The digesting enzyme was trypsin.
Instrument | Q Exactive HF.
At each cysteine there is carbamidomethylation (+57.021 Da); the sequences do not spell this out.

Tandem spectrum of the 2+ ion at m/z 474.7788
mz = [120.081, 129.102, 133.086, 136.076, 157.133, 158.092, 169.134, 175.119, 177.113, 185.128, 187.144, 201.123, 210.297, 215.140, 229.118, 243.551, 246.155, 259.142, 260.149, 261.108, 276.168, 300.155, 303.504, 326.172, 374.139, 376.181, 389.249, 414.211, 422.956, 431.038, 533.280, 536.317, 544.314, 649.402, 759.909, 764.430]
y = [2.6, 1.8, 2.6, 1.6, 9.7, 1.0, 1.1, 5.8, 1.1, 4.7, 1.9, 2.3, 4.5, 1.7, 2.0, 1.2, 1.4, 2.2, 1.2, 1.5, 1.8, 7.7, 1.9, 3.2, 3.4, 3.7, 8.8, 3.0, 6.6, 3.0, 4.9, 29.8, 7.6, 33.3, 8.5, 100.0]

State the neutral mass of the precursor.
Take the m/z, subtract 1.00728, multiply what remains by 2, and you get 947.543 Da.

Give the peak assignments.
imm(F) 120.081, a2 157.133, y1-NH3 158.092, y1 175.119, b2 185.128, int LT-CO 187.144, int LD-CO 201.123, int LT 215.140, int LD 229.118, y2-NH3 259.142, y4-NH3++ 260.149, y2 276.168, b3 300.155, y3 389.249, y4 536.317, y5 649.402, y6 764.430

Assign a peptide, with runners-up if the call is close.
ALDLFLTR (confidence 99%)

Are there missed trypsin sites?
No missed cleavages.

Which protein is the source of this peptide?
Glucosamine/galactosamine-6-phosphate isomerase domain-containing protein (CHLRE_08g370650v5, A0A2K3DH97), residues 161 to 168.

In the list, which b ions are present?
b2 and b3.

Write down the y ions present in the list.
y1, y2, y3, y4, y5 and y6.